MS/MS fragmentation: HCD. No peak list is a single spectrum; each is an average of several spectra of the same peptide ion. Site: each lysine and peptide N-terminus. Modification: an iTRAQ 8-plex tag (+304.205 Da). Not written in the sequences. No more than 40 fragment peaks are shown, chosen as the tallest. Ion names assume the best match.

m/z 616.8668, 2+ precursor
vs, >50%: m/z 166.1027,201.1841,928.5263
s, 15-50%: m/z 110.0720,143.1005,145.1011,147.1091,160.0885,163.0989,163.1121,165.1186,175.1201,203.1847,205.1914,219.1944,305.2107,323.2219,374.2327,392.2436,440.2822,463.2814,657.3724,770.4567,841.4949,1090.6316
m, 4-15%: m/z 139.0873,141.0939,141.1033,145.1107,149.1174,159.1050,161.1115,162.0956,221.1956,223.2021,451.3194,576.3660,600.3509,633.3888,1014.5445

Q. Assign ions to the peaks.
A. 175.1201 [y1]; 305.2107 [whole tag]; 392.2436 [b1]; 463.2814 [b2]; 576.3660 [b3]; 600.3509 [y6]; 633.3888 [b4]; 657.3724 [y7]; 770.4567 [y8]; 841.4949 [y9]

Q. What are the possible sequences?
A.
1) SALGPGGLTR - firm

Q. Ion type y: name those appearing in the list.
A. y1, y6, y7, y8 and y9.

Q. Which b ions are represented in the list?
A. b1, b2, b3 and b4.